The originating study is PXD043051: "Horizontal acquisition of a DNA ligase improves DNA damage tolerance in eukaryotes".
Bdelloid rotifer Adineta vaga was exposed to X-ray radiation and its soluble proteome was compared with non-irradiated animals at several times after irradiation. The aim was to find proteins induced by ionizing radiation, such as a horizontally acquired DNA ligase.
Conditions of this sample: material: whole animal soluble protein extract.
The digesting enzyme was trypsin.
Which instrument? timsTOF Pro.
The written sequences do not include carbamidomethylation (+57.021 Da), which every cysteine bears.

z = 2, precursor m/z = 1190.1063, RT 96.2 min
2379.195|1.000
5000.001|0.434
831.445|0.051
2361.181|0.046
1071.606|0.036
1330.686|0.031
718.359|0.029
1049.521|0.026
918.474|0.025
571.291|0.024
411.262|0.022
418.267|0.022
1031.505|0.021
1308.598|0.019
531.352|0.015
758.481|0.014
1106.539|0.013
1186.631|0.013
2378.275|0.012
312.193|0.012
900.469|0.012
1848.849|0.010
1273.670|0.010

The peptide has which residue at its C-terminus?
Lysine (K)

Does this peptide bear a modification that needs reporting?
Negative.

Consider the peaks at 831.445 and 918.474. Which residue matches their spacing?
Spacing 87.029 -> serine (S), residue mass 87.032.

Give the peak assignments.
2379.195 -> parent | 831.445 -> b7 | 1071.606 -> y10 | 1330.686 -> y13 | 718.359 -> b6 | 1049.521 -> b9 | 918.474 -> b8 | 571.291 -> b5 | 411.262 -> b4 | 418.267 -> y4 | 1031.505 -> b9-H2O | 1308.598 -> b12 | 531.352 -> y5 | 758.481 -> y7 | 1106.539 -> b10 | 1186.631 -> y11 | 312.193 -> b3 | 900.469 -> b8-H2O | 1848.849 -> b17 | 1273.670 -> y12

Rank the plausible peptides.
  TPLVCFLSMGSDPTDNILSLAK 0.98